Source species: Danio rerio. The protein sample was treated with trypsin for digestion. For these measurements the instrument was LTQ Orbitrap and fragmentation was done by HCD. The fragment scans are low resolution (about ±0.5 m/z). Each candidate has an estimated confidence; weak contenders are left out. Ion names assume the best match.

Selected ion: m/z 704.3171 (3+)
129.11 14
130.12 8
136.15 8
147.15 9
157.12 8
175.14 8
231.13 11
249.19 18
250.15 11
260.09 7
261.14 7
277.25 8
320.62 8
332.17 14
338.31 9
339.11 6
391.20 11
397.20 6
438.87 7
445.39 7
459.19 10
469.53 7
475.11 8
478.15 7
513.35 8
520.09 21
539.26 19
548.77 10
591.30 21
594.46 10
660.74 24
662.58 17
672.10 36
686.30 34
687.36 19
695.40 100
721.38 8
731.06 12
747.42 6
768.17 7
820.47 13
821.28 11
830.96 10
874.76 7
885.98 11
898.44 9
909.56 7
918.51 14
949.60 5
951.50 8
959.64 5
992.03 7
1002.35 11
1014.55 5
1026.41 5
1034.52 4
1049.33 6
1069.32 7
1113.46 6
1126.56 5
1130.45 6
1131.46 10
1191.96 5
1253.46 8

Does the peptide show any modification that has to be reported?
Yes. Modification list: oxidation on M16.

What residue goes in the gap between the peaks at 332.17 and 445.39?
The gap comes to 113.22. The residue that fits is leucine or isoleucine (L/I), residue mass 113.08.

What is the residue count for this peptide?
The peptide has 20 residues.

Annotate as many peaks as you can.
m/z 147.15: y1
m/z 332.17: y3
m/z 445.39: y4
m/z 721.38: y6
m/z 662.58: y13^2
m/z 731.06: y14^2
m/z 830.96: y16^2
m/z 277.25: b2
m/z 459.19: b8^2
m/z 1131.46: b11
m/z 695.40: b14^2
m/z 129.11: y1-H2O
m/z 898.44: b8-H2O
m/z 1026.41: b10-H2O
m/z 1113.46: b11-H2O
m/z 249.19: a2

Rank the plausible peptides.
EFSSLSHQAGSSGDEM(ox)LANK
Confidence: 0.99

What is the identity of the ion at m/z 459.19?
The peak at m/z 459.19 is b8^2: the first 8 residues (EFSSLSHQ), charge 2+.

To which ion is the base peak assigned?
The identity of the m/z 695.40 peak is b14^2: the first 14 residues (EFSSLSHQAGSSGD), charge 2+.